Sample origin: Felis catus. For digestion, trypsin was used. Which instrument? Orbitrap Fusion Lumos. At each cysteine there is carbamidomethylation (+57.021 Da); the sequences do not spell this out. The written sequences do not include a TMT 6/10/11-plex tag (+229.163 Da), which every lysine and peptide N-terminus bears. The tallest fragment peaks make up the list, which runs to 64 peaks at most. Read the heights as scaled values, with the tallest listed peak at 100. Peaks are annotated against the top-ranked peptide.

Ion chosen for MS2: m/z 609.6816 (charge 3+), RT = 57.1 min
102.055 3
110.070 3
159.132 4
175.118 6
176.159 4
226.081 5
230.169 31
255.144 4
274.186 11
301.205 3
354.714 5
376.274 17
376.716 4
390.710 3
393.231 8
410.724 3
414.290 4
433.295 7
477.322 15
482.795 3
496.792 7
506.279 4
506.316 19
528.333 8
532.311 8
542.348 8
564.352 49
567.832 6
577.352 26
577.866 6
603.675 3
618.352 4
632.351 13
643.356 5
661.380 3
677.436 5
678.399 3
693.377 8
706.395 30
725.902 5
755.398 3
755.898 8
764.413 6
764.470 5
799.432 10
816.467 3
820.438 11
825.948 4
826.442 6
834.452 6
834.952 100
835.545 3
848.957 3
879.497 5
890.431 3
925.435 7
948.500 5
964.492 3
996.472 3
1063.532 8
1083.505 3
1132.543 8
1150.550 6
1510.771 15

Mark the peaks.
| m/z | ion |
|---|---|
| 102.055 | imm. E |
| 230.169 | intact tag |
| 376.274 | y1 |
| 433.295 | y2 |
| 496.792 | b4++ |
| 506.279 | b2 |
| 532.311 | b5++ |
| 567.832 | b6++ |
| 603.675 | parent-H2O+++ |
| 632.351 | b7++ |
| 661.380 | y8++ |
| 693.377 | y4 |
| 725.902 | y9++ |
| 764.413 | y5 |
| 835.545 | a3 |
| 964.492 | y7 |

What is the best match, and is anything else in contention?
FEKEAAEMGK
Confidence: very high

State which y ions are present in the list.
y1, y2, y4, y5, y7, y8 and y9.

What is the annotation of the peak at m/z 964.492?
That's y7 at m/z 964.492, in other words the last 7 residues (EAAEMGK), charge 1+.

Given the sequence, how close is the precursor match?
Calculated m/z 609.6812 implies an error of +0.7 ppm.

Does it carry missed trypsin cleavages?
n = 1; after K3.